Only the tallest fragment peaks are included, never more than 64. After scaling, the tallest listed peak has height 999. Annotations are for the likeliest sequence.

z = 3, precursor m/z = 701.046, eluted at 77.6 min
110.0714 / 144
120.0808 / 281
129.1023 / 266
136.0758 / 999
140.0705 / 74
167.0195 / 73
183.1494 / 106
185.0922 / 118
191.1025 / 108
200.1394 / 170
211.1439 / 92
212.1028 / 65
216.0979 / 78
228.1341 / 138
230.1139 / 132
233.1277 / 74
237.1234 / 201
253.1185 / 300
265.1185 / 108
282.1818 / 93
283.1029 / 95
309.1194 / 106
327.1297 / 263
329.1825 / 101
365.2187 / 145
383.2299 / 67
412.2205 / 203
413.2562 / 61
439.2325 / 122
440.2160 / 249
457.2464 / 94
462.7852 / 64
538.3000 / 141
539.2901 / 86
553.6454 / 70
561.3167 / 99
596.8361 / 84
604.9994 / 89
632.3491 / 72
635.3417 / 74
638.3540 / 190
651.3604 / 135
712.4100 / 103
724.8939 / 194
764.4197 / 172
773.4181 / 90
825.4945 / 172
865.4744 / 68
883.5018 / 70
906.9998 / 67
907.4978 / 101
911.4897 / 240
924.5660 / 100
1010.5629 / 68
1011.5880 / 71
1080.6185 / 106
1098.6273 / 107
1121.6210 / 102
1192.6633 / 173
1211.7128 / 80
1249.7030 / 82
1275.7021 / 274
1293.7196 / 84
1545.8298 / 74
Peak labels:
ion	m/z
Imm-H	110.0714
Imm-F	120.0808
Imm-Y	136.0758
internal PL-CO	183.1494
internal NL-CO	200.1394
internal PL	211.1439
b2-H2O	212.1028
internal TN	216.0979
internal NL	228.1341
b2	230.1139
internal TY-CO	237.1234
y2	253.1185
internal TY	265.1185
internal PLA	282.1818
b3-NH3	327.1297
internal TNL	329.1825
internal PLAT	383.2299
b4-H2O	439.2325
b4-NH3	440.2160
b4	457.2464
b5-H2O	538.3000
b5-NH3	539.2901
y6	635.3417
b11-H2O++	651.3604
y12++	724.8939
y13-H2O++	764.4197
y13++	773.4181
b15-H2O++	865.4744
y13	1545.8298
Best hit: QTNLVPYPRIHFPLATYA
Est. probability: 90%
Close rivals: none
Calculated mass: 2100.1156 Da
Intensity explained: 55%
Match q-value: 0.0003
Residues whose order the peaks leave open: Q1-T2, N3-L4, Y7-F12, P13-T16, Y17-A18

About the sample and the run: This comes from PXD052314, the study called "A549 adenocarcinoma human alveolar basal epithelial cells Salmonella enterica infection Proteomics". The study covers Escherichia coli and Homo sapiens. The study asks whether proteasome-derived peptides act as antimicrobial defense peptides and how proteasome composition changes during bacterial infection. A549 lung epithelial cells were infected with Salmonella enterica for 1 or 4 hours in triplicate and analysed by whole-cell shotgun proteomics, peptidomics of proteasome-derived peptides (MAPP) and proteasome pull-down proteomics. Recorded for this sample: strain: A549; material: cells. Take into account that no protease digestion was applied to these peptides. Instrument = Orbitrap Exploris 480; fragmentation = HCD.